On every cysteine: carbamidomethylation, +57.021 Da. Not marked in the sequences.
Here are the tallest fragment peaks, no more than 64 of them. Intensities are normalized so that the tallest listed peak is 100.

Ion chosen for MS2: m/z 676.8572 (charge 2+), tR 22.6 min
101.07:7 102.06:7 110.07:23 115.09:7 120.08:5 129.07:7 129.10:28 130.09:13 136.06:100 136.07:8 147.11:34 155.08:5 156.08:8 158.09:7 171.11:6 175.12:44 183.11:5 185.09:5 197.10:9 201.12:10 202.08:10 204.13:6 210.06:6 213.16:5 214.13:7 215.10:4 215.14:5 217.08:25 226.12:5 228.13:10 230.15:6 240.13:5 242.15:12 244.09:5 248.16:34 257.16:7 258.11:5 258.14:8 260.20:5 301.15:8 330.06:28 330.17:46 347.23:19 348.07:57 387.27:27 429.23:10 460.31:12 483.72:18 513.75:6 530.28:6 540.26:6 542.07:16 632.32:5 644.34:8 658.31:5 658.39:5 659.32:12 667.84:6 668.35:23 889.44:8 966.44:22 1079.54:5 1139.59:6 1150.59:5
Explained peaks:
- y(1) +R, 175.12
- y(3) +LV, 387.27
- y(8), 889.44
- y(9)^2+ +H, 513.75
- y(10) +L, 1139.59
- b(2) +GR, 214.13
- b(9), 966.44
- b(9)^2+, 483.72
- b(10) +L, 1079.54
- b(10)^2+, 540.26
- y(1)-NH3, 158.09
- y(2)-NH3, 257.16
- b(2)-NH3, 197.10
- parent-H2O^2+, 667.84
- parent-NH3^2+, 668.35
- Imm-E, 102.06
- Imm-H, 110.07
Best match: GRLHSENGDLVR (firm, 99%)
Modifications: none; Explained intensity: 26%; Bonds covered: 6 of 11; From protein: Myosin-4 (unc-54, P02566); Residues: 1287-1298; Observed mass: 1351.700 Da; Stretches of unproven order: G1-R2, S5-D9

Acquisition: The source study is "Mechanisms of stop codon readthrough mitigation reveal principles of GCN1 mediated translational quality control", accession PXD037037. Species listed for the study: Caenorhabditis elegans and Homo sapiens. Proteolysis: trypsin. The fragmentation method was HCD, and the measurements were made on Q Exactive HF.